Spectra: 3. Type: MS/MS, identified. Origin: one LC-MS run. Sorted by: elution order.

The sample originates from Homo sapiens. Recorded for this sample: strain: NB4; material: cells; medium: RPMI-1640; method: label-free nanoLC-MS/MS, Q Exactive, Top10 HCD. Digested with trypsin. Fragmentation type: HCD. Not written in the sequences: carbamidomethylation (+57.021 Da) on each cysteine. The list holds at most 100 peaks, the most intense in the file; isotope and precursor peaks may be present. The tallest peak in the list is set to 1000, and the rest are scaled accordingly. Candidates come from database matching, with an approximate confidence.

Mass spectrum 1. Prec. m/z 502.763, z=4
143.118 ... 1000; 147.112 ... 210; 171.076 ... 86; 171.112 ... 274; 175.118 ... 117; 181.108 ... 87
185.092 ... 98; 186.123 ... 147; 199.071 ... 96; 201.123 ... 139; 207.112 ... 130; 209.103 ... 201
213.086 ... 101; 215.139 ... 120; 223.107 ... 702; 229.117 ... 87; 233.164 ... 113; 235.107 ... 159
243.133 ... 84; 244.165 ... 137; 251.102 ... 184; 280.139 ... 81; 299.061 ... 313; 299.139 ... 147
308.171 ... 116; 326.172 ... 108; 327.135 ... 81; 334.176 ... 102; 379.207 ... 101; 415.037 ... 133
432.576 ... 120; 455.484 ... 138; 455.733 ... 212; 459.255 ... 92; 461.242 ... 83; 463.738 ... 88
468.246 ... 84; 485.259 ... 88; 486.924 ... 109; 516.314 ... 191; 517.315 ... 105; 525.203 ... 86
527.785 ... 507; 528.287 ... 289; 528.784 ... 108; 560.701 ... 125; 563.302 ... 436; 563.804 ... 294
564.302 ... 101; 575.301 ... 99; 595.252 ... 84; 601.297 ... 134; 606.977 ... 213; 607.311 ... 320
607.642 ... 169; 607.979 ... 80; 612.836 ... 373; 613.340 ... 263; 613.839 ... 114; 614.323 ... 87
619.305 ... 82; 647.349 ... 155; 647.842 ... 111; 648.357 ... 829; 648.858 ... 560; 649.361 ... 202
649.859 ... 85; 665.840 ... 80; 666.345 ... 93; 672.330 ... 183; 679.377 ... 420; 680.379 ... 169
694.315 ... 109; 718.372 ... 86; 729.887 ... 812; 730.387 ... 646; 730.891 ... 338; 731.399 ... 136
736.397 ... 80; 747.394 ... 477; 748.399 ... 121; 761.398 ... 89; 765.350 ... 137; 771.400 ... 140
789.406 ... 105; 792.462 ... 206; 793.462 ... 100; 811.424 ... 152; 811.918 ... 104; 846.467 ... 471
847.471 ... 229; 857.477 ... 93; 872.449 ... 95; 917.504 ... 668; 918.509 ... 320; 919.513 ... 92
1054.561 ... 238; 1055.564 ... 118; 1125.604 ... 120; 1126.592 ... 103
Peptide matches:
1. GLQSYYAVAHAVTERVDK picked at isotope +1 (probable)
Chemical formula: C89H139N25O28 | Residues the ladder does not order: G1-L2, Q3-S4, T13-R15, V16-D17
Fragment assignments: 147.11 -> y1 | 181.11 -> y3^2 | 747.39 -> y6 | 846.47 -> y7 | 917.50 -> y8 | 459.26 -> y8^2 | 1054.56 -> y9 | 527.79 -> y9^2 | 1125.60 -> y10 | 563.30 -> y10^2 | 612.84 -> y11^2 | 648.36 -> y12^2 | 432.58 -> y12^3 | 729.89 -> y13^2 | 486.92 -> y13^3 | 811.42 -> y14^2 | 171.11 -> b2 | 694.32 -> b6-18 | 765.35 -> b7-18 | 143.12 -> a2 | 201.12 -> int VT | 207.11 -> int YA-28 | 209.10 -> int AH | 223.11 -> int SY-28 | 235.11 -> int YA | 251.10 -> int SY | 280.14 -> int AHA | 299.14 -> int YY-28 | 308.17 -> int VAH | 327.14 -> int YY | 334.18 -> int YAV | 379.21 -> int AVAH | 528.29 -> y9^2 13C | 528.78 -> y9^2 13C2 | 563.80 -> y10^2 13C | 564.30 -> y10^2 13C2 | 613.34 -> y11^2 13C | 613.84 -> y11^2 13C2 | 648.86 -> y12^2 13C | 649.36 -> y12^2 13C2 | 649.86 -> y12^2 13C3 | 730.39 -> y13^2 13C | 730.89 -> y13^2 13C2 | 731.40 -> y13^2 13C3 | 748.40 -> y6 13C | 847.47 -> y7 13C | 918.51 -> y8 13C | 919.51 -> y8 13C2 | 1055.56 -> y9 13C

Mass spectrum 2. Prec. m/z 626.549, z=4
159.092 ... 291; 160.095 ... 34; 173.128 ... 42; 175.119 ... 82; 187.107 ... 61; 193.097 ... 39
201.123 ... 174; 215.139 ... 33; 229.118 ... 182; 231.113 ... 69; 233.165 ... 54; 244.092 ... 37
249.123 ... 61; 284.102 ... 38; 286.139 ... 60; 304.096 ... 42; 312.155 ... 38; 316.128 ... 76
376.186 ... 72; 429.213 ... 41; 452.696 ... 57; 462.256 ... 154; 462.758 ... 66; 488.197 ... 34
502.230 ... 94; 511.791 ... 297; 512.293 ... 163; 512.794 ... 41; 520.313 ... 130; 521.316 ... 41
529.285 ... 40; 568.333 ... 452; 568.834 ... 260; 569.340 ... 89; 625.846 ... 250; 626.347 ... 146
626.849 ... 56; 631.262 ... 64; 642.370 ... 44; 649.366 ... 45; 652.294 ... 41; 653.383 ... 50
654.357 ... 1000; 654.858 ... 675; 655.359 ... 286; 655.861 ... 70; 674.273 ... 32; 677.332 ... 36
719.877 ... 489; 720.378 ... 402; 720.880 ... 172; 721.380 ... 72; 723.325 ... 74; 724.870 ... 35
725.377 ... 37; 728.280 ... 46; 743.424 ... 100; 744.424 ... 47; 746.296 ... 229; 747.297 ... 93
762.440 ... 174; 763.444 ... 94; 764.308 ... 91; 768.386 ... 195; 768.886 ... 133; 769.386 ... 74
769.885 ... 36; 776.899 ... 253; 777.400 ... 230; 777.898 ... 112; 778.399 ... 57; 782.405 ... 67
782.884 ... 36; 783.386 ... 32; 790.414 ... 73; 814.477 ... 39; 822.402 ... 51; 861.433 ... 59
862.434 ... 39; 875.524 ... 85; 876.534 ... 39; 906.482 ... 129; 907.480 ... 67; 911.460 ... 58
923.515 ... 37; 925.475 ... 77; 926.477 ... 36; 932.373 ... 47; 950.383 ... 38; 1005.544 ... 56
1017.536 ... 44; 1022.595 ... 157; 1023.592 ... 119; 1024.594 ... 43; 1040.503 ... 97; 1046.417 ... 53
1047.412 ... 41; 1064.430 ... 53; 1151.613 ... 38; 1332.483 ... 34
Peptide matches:
1. EFKDEDWNMGDIVYTLTNRR picked at isotope +1 (probable)
Chemical formula: C109H164N30O36S | Residues the ladder does not order: E1-D6, G10-D11, Y14-R19
Fragment assignments: 175.12 -> y1 | 923.52 -> y7 | 462.26 -> y7^2 | 511.79 -> y8^2 | 568.33 -> y9^2 | 654.36 -> y11^2 | 719.88 -> y12^2 | 776.90 -> y13^2 | 764.31 -> b6 | 950.38 -> b7 | 1064.43 -> b8 | 529.29 -> y4-17 | 642.37 -> y5-17 | 906.48 -> y7-17 | 1005.54 -> y8-17 | 768.39 -> y13-17^2 | 502.23 -> b4-18 | 746.30 -> b6-18 | 932.37 -> b7-18 | 1046.42 -> b8-18 | 249.12 -> a2 | 201.12 -> int DI-28 | 215.14 -> int TL | 229.12 -> int DI | 286.14 -> int GDI | 304.10 -> int MGD | 488.20 -> int KDED | 159.09 -> Imm-W | 160.10 -> Imm-W 13C | 462.76 -> y7^2 13C | 512.29 -> y8^2 13C | 512.79 -> y8^2 13C2 | 568.83 -> y9^2 13C | 569.34 -> y9^2 13C2 | 654.86 -> y11^2 13C | 655.36 -> y11^2 13C2 | 655.86 -> y11^2 13C3 | 720.38 -> y12^2 13C | 720.88 -> y12^2 13C2 | 721.38 -> y12^2 13C3 | 747.30 -> b6-18 13C | 768.89 -> y13-17^2 13C | 769.39 -> y13-17^2 13C2 | 769.89 -> y13-17^2 13C3 | 777.40 -> y13^2 13C | 777.90 -> y13^2 13C2 | 778.40 -> y13^2 13C3 | 907.48 -> y7-17 13C | 1047.41 -> b8-18 13C

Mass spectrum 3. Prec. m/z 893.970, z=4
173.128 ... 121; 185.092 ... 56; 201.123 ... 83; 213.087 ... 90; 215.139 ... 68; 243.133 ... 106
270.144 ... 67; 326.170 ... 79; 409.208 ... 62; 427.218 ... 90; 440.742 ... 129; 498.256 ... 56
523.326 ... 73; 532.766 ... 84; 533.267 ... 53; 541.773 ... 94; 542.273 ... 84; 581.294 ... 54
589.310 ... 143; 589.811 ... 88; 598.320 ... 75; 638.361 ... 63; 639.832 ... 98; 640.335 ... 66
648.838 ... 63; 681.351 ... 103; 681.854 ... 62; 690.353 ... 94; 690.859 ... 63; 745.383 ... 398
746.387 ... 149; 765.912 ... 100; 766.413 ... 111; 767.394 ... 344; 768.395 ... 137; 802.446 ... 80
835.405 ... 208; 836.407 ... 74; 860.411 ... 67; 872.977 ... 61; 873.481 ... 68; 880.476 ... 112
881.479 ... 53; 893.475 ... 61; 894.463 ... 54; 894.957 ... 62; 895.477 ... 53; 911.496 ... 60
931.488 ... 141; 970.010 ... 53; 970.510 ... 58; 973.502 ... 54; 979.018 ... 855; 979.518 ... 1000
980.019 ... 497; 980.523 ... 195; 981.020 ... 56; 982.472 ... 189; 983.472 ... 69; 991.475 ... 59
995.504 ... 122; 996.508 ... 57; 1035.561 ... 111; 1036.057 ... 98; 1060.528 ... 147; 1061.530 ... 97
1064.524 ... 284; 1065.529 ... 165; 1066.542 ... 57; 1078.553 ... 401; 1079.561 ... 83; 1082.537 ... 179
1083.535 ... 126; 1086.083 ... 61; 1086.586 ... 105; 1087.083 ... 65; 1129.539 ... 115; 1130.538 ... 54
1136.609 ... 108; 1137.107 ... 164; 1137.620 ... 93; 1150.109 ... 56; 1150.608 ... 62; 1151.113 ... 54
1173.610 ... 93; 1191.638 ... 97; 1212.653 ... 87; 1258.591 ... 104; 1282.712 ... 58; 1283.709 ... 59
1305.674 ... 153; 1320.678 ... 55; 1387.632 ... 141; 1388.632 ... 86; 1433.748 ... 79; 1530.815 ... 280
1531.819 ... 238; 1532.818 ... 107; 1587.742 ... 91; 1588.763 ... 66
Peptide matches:
1. (ac)-M(ox)IQVVDEIDSITTLPDLTPLFISIDPERDTK (probable)
Chemical formula: C158H258N36O55S | Residues the ladder does not order: M1-I11, P15-D16, L17-T18, P19-L20, P26-K31
Fragment assignments: 745.38 -> y6 | 860.41 -> y7 | 973.50 -> y8 | 1060.53 -> y9 | 1173.61 -> y10 | 1320.68 -> y11 | 1530.82 -> y13 | 765.91 -> y13^2 | 872.98 -> y15^2 | 979.02 -> y17^2 | 1035.56 -> y18^2 | 1136.61 -> y20^2 | 970.01 -> y17-18^2 | 326.17 -> int LPD | 427.22 -> int TLPD | 746.39 -> y6 13C | 766.41 -> y13^2 13C | 873.48 -> y15^2 13C | 970.51 -> y17-18^2 13C | 979.52 -> y17^2 13C | 980.02 -> y17^2 13C2 | 980.52 -> y17^2 13C3 | 1036.06 -> y18^2 13C | 1061.53 -> y9 13C | 1137.11 -> y20^2 13C | 1531.82 -> y13 13C | 1532.82 -> y13 13C2